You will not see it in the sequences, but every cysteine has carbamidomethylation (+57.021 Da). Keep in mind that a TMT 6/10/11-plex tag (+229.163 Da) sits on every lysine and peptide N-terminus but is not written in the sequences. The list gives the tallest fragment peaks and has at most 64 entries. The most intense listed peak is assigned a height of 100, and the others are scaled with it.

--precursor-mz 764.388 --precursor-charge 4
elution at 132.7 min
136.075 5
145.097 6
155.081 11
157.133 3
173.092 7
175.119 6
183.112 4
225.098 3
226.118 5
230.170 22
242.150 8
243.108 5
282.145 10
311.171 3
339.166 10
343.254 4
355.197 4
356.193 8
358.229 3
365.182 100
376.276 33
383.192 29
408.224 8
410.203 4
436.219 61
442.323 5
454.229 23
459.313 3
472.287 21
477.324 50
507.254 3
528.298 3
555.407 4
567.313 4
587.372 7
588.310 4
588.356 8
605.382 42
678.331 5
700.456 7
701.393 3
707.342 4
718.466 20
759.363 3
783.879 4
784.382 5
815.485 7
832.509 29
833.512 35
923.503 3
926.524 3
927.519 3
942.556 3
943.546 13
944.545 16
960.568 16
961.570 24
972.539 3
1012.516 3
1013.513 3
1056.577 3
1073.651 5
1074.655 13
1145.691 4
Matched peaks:
y_1: 175.12
y_5: 588.31
y_6: 701.39
y_9: 1012.52
b_6(2+): 507.25
b_9(2+): 678.33
b_12(2+): 783.88
Imm-Y: 136.08
whole tag: 230.17
b_12(2+) iso1: 784.38
y_9 iso1: 1013.51
Candidates:
- NWRDPDQVDGPGLSYLSSHIANVER	good
Formula: C130[13C]4H205N38[15N]O43
Theoretical neutral mass: 3053.5158 Da
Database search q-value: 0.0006
Residues the ladder does not order: N1-D6, Q7-D9, G10-G12, L13-L16, S17-H19, A21-E24

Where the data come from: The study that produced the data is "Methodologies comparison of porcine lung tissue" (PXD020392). The sample originates from Sus scrofa domesticus. Conditions of this sample: material: lung tissue; tmt mix: control and hydrogen sulfide inhalation lung samples; fraction: fraction 4. Cleaved with trypsin. Spectra from Orbitrap Fusion Lumos, fragmentation method HCD.